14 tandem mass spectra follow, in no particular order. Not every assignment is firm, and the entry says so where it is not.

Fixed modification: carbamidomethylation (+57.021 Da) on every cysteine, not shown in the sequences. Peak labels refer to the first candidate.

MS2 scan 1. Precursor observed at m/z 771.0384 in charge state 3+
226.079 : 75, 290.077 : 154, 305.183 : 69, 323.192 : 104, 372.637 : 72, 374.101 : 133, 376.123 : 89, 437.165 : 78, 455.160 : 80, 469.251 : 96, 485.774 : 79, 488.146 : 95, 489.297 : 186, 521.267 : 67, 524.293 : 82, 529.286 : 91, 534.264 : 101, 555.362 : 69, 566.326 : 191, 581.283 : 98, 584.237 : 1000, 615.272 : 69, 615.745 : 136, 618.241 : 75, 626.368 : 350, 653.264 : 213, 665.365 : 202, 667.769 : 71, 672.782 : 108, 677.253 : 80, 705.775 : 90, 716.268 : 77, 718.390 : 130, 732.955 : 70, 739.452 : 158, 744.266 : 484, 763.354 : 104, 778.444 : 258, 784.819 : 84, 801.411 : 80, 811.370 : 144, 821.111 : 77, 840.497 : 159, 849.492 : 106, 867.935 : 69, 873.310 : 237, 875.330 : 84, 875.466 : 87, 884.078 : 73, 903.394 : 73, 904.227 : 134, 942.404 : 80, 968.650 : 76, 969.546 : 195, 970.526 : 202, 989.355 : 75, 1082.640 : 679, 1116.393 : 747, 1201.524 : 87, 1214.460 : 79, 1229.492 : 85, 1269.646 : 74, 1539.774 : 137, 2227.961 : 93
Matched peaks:
| m/z | ion |
|---|---|
| 305.183 | y(3) +ASK |
| 489.297 | y(5) +AI |
| 626.368 | y(6) +H |
| 739.452 | y(7) +L |
| 840.497 | y(8) +T |
| 969.546 | y(9) +E |
| 1082.640 | y(10) +L |
| 374.101 | b(3) +M(+15.99)ED(-18.01) |
| 584.237 | b(5) +PI |
| 744.266 | b(6) +C |
| 873.310 | b(7) +E |
| 1116.393 | b(9) +NE |
| 1229.492 | b(10) +I |
| 903.394 | b(15)-NH3^2 |
Putative peptide: M(+15.99)ED(-18.01)PICENEILETLHAIASK, 0.55; else M(+15.99)E(-18.01)DPICENEILETLHAIASK, 0.30
Same sequence; the site is what is uncertain.

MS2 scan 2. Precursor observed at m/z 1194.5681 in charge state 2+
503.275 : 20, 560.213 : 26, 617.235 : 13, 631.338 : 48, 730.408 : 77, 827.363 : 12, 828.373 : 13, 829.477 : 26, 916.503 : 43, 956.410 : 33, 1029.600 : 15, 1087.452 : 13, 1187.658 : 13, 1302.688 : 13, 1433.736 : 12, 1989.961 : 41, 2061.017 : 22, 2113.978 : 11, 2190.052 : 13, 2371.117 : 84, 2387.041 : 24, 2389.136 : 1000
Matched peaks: none
Putative peptide: no peptide assigned

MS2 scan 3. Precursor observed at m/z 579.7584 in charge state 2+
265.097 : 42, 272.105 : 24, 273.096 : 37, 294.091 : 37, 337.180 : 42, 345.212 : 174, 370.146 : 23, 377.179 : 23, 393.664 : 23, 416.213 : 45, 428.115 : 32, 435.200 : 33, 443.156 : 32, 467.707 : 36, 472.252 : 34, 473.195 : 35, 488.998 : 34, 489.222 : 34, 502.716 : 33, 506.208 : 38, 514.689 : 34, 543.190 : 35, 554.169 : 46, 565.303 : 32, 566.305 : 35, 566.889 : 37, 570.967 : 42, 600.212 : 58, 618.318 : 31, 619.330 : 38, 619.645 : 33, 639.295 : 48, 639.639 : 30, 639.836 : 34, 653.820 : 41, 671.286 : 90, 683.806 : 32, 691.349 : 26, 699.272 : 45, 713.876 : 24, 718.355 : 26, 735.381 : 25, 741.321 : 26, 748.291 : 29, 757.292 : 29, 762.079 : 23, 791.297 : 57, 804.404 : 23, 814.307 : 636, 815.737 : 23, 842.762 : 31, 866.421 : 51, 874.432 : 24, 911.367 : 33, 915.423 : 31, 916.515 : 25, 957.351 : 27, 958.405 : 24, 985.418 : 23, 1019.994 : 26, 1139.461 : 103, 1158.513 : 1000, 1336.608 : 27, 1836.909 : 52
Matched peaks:
| m/z | ion |
|---|---|
| 345.212 | y(3) +PTK |
| 543.190 | b(4) |
| 600.212 | b(5) +G |
| 699.272 | b(6) +V |
| 814.307 | b(7) +D |
| 911.367 | b(8) +P |
| 671.286 | a(6) |
| 1158.513 | precursor |
Putative peptide: M(+15.99)YYS(-18.01)GVDPTK, 0.35; else M(+15.99)YYSGVD(-18.01)PTK, 0.10
Same sequence; the site is what is uncertain.

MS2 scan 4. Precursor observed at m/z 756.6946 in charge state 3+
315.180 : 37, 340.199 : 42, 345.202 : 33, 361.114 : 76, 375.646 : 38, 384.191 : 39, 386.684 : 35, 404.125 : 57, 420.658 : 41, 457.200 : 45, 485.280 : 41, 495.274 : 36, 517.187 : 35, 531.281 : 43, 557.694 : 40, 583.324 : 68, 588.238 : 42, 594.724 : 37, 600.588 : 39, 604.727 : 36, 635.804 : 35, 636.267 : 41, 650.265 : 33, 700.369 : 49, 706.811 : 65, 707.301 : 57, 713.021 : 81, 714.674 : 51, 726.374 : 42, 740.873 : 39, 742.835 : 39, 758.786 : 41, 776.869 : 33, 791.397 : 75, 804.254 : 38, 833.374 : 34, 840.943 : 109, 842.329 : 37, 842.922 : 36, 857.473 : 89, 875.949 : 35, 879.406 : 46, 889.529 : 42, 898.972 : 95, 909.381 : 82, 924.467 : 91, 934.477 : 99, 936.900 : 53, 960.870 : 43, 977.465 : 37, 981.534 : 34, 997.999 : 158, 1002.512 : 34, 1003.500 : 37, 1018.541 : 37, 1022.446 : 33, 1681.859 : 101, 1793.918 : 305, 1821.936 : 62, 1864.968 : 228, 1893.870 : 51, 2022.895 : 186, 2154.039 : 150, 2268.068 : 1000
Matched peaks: none
Putative peptide: no peptide assigned

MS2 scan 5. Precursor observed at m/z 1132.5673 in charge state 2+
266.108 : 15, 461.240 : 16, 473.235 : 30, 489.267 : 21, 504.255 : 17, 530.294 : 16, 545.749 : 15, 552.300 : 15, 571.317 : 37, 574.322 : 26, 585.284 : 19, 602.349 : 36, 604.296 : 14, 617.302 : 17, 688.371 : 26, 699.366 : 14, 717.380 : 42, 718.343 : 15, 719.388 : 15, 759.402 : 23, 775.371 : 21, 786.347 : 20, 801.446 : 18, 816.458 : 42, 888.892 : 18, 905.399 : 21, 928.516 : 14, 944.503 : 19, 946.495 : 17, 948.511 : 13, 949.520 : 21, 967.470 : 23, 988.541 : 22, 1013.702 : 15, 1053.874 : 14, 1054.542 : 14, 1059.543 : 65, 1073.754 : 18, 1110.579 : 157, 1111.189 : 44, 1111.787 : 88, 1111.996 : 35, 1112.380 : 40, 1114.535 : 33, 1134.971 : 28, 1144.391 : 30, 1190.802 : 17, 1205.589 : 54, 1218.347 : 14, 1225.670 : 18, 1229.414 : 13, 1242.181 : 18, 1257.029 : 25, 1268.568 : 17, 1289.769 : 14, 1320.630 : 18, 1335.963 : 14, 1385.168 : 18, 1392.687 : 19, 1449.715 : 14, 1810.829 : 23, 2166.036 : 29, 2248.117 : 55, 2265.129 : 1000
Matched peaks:
| m/z | ion |
|---|---|
| 602.349 | y(6) |
| 801.446 | y(8) +AQ |
| 948.511 | y(9) +F |
| 1205.589 | y(11) +PC |
| 1320.630 | y(12) +D |
| 717.380 | b(6) |
| 816.458 | b(7) +V |
| 944.503 | b(8) +Q |
| 1059.543 | b(9) +D |
| 552.300 | b(5)-H2O |
| 699.366 | b(6)-H2O |
Putative peptide: LEVLDFVQDPCFAQGDGLIK, 0.90

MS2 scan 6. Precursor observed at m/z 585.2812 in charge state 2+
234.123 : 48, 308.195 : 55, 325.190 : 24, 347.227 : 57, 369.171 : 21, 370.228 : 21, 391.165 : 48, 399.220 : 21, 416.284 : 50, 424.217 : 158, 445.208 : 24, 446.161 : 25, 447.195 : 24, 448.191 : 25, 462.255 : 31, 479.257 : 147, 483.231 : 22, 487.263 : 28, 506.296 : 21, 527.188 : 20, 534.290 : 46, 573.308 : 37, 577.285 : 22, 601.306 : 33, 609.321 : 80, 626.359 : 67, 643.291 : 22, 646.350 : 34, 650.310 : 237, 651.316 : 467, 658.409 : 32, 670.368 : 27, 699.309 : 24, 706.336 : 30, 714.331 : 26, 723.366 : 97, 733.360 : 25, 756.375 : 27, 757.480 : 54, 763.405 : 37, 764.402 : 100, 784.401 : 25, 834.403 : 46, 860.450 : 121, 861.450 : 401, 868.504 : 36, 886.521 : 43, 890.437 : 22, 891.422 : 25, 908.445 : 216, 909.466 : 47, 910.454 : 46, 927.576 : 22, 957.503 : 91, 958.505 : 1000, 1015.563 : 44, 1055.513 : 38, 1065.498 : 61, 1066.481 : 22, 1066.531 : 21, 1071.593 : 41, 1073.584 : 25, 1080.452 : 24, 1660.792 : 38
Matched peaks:
| m/z | ion |
|---|---|
| 347.227 | y(3) +SLK |
| 462.255 | y(4) +D |
| 609.321 | y(5) +F |
| 723.366 | y(6) +N |
| 908.445 | y(8) +GQ |
| 1055.513 | y(9) +F |
| 447.195 | b(4) |
| 706.336 | y(6)-NH3 |
| 834.403 | y(7)-NH3 |
| 890.437 | y(8)-H2O |
| 891.422 | y(8)-NH3 |
| 234.123 | a(2) |
Putative peptide: NFGQNFDSLK, 0.90

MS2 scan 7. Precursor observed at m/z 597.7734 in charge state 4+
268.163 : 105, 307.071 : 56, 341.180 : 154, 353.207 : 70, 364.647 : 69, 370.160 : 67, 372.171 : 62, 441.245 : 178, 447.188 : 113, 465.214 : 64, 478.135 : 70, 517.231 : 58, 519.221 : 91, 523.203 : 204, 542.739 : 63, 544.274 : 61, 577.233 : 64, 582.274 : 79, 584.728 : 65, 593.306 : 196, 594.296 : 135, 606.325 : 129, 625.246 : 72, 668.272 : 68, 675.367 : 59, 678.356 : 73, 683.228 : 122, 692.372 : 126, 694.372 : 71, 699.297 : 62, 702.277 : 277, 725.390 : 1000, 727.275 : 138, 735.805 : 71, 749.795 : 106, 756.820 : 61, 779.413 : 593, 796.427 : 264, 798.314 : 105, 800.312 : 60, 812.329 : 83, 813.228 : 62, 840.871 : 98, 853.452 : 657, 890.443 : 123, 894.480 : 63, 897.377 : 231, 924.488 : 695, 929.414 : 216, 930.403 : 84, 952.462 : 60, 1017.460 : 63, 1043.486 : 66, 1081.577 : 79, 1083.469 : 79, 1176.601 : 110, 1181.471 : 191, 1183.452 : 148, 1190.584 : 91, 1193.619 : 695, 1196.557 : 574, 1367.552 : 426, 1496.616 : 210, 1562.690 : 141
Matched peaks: none
Putative peptide: unknown

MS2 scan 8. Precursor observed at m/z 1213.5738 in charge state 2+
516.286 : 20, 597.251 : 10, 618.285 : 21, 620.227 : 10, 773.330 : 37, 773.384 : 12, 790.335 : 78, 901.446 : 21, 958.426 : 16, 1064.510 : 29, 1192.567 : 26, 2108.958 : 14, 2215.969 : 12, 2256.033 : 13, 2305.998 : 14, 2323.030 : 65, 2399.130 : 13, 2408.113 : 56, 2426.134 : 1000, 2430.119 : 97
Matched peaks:
| m/z | ion |
|---|---|
| 516.286 | y(4) |
| 773.384 | y(7) +DAA |
| 901.446 | y(8) +Q |
| 1064.510 | y(9) +Y |
| 1192.567 | y(10) +Q |
| 2108.958 | y(19) |
| 2256.033 | y(20) +F |
| 618.285 | b(6) |
| 790.335 | b(8) +GD |
| 958.426 | b(10) +PA |
| 2426.134 | precursor |
Putative peptide: GLFQGDGDPAYLQYQDAANNLR, 0.90

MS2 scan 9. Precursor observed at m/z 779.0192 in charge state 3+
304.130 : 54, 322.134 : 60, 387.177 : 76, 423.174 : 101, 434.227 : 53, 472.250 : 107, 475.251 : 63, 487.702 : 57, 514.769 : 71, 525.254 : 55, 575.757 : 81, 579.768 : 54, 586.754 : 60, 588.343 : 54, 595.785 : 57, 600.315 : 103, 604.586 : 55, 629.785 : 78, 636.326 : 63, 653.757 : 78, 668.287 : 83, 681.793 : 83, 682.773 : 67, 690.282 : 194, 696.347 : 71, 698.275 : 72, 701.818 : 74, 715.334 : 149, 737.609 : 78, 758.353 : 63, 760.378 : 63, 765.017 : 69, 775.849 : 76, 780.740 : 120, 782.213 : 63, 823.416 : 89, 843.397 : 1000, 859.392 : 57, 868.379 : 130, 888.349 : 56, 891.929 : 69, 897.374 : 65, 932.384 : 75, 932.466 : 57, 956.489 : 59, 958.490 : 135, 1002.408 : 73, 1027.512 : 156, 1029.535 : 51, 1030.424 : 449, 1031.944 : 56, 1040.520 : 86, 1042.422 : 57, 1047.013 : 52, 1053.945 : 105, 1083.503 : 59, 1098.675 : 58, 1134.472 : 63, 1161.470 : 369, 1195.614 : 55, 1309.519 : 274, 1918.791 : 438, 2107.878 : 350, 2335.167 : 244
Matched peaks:
| m/z | ion |
|---|---|
| 472.250 | y(4) |
| 600.315 | y(6) +GA |
| 715.334 | y(7) +D |
| 843.397 | y(9) +GA |
| 956.489 | y(10) +L |
| 1027.512 | y(11) +A |
| 698.275 | b(6) |
| 423.174 | b(7)^2 +F |
| 1030.424 | b(10) +AGG |
| 1161.470 | b(11) +M |
| 690.282 | b(13)^2 +FA |
| 868.379 | b(17)^2 |
| 701.818 | y(15)-NH3^2 |
Putative peptide: M(+15.99)GHLT(-18.01)CFAGGMFALGADGAPEAR, 0.35

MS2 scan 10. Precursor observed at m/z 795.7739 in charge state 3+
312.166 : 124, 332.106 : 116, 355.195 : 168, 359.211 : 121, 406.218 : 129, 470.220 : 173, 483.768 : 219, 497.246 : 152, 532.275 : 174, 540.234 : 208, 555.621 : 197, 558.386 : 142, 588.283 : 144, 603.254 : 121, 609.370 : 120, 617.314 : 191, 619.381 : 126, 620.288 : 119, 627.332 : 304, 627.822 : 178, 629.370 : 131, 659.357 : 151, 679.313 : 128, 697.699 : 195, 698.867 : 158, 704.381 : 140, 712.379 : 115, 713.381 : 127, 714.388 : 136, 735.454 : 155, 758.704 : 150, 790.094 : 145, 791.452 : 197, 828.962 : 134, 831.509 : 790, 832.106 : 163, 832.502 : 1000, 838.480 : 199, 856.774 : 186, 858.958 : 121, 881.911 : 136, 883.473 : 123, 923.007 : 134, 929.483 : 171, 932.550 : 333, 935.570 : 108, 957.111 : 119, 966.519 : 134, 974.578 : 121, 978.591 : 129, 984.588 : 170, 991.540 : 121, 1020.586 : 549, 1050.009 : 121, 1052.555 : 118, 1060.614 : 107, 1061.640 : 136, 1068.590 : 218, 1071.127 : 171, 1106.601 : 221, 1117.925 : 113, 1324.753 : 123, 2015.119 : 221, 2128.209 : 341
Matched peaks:
| m/z | ion |
|---|---|
| 831.509 | y(7) |
| 932.550 | y(8) +T |
| 2015.119 | y(18) |
| 2128.209 | y(19) +L |
| 712.379 | b(7) |
| 497.246 | b(10)^2 +HGS |
| 1106.601 | b(11) +L |
| 627.332 | b(12)^2 +F |
| 828.962 | y(15)-NH3^2 |
| 790.094 | precursor-NH3^3 |
Putative peptide: GEALDLLHGSLFLSTPKIVFGK(+43.01), 0.30

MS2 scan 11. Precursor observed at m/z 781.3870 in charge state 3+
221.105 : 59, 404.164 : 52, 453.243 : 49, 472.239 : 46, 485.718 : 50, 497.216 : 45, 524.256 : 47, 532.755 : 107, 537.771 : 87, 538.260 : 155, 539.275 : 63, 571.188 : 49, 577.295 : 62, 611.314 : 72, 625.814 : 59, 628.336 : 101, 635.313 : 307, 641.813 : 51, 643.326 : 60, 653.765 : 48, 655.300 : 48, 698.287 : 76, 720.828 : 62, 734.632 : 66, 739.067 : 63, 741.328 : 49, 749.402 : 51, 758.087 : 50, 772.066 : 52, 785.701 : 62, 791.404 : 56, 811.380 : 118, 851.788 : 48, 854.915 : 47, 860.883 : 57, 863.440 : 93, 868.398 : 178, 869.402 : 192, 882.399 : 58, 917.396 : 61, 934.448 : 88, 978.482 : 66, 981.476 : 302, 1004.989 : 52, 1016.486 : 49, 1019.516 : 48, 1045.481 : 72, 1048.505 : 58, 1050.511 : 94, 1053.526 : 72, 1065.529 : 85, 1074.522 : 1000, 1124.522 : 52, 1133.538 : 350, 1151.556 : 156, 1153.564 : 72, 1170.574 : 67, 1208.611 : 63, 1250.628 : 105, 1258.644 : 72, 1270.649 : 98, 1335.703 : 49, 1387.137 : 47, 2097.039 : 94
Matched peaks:
| m/z | ion |
|---|---|
| 538.260 | y(4) |
| 635.313 | y(5) +P |
| 863.440 | y(7) +N(+0.98)I |
| 1074.522 | y(9) +PN |
| 537.771 | y(9)^2 |
| 698.287 | b(6) |
| 811.380 | b(7) +L |
| 868.398 | b(8) +G |
| 981.476 | b(9) +L |
| 532.755 | b(10)-H2O^2 |
| 1151.556 | b(11)-H2O |
| 1250.628 | b(12)-H2O |
| 625.814 | b(12)-H2O^2 |
| 869.402 | b(8) iso1 |
Putative peptide: VVHCSDLGLTSVPNN(+0.98)IPFDTR, 0.70; else VVHCSDLGLTSVPN(+0.98)NIPFDTR, 0.15
Same sequence; the site is what is uncertain.

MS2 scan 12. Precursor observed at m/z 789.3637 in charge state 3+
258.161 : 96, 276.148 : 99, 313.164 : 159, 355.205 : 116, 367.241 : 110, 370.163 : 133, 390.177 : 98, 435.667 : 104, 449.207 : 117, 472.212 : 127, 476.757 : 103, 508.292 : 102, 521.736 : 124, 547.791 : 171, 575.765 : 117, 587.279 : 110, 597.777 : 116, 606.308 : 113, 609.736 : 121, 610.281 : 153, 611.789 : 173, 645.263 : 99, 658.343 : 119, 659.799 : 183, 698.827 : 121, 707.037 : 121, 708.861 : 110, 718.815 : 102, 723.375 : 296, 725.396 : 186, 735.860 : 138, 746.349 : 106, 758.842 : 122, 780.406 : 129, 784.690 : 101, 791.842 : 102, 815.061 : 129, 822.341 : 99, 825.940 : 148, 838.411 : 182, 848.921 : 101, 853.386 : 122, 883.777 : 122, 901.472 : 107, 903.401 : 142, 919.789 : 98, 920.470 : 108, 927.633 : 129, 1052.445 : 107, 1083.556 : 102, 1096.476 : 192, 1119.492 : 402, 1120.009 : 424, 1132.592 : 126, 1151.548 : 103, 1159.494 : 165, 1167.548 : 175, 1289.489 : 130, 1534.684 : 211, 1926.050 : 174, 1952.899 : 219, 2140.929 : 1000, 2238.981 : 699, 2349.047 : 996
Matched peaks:
| m/z | ion |
|---|---|
| 723.375 | y(6) |
| 838.411 | y(7) +D |
| 1167.548 | y(10) +SEL |
| 659.799 | y(11)^2 +E(+21.98) |
| 903.401 | y(15)^2 |
| 1952.899 | y(16) +F |
| 2140.929 | y(18) +GM |
| 1119.492 | y(19)^2 +P |
| 822.341 | b(14)^2 |
| 1096.476 | b(19)^2 |
| 575.765 | y(10)-NH3^2 |
Putative peptide: KPGMFFNPEESELDLTYGNR, carrying a sodium ion in place of a proton (+21.982 Da) at an undetermined site, 0.40

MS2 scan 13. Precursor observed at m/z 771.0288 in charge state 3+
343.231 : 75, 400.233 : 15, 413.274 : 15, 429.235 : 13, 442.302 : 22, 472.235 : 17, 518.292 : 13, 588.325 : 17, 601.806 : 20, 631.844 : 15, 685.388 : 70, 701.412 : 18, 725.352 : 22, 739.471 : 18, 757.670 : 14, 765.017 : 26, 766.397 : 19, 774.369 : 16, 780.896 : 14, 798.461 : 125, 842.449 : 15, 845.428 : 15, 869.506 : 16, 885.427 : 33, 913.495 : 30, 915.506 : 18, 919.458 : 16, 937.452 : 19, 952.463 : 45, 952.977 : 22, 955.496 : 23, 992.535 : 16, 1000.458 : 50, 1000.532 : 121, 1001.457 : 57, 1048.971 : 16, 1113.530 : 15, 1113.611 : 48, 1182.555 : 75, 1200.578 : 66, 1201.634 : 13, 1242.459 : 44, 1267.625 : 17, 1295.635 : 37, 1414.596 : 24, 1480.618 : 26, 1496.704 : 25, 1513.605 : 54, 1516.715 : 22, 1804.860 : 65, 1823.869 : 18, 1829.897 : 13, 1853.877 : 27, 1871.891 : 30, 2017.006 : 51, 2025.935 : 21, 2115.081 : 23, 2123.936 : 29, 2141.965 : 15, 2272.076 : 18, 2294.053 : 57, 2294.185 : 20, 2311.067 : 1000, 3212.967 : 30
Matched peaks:
| m/z | ion |
|---|---|
| 588.325 | y(4) |
| 701.412 | y(5) +I |
| 798.461 | y(6) +P |
| 869.506 | y(7) +A |
| 1823.869 | y(15) |
| 2025.935 | y(17) +DS |
| 1242.459 | b(11) |
| 1513.605 | b(14) +TVA |
| 2123.936 | y(18)-NH3 |
| 765.017 | precursor-H2O^3 |
| 2311.067 | precursor |
Putative peptide: AVDDSYNVQPDTVAPIWNLR and a potassium ion in place of a proton (+37.956 Da), position not fixed by the fragments, 0.40

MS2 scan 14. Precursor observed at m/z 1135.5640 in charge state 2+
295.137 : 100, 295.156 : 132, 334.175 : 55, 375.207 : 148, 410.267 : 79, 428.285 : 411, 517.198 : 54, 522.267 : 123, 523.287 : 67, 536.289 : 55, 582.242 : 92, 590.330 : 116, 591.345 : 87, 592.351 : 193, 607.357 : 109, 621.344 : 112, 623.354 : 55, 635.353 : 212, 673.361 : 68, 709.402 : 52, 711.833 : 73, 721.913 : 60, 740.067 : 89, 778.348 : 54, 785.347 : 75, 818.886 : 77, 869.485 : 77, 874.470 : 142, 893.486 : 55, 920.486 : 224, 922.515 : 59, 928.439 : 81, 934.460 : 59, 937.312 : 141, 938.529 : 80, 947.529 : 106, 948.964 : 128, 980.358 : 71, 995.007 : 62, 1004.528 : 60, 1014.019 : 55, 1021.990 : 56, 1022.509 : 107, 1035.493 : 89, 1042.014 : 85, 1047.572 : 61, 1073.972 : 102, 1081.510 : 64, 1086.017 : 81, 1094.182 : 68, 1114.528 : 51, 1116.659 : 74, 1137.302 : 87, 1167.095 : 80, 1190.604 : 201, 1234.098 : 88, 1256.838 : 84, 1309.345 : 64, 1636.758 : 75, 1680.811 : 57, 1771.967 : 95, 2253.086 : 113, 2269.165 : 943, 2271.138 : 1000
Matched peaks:
| m/z | ion |
|---|---|
| 428.285 | y(4) |
| 591.345 | y(5) +Y |
| 947.529 | y(8) +QDL |
| 1190.604 | y(10) +N(+0.98)Q |
| 1021.990 | y(17)^2 |
| 1086.017 | y(18)^2 +Q |
| 375.207 | b(3) +VQF |
| 522.267 | b(4) +F |
| 635.353 | b(5) +I |
| 920.486 | b(8) +GDL |
| 607.357 | a(5) |
| 536.289 | internal QFFI |
Putative peptide: VQFFIGDLCN(+0.98)QQDLYPALK, 0.60; else VQFFIGDLCNQ(+0.98)QDLYPALK, 0.30; else VQFFIGDLCNQQ(+0.98)DLYPALK, 0.05
Same sequence; the site is what is uncertain.

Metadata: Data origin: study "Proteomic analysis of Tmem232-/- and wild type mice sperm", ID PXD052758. Sample organism: Mus musculus. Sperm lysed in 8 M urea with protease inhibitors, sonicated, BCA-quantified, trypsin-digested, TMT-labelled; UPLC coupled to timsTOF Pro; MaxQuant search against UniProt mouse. The proteins were cleaved with trypsin. Recorded on timsTOF Pro. Fragments with a clear isotope pattern were recalculated as singly charged ions.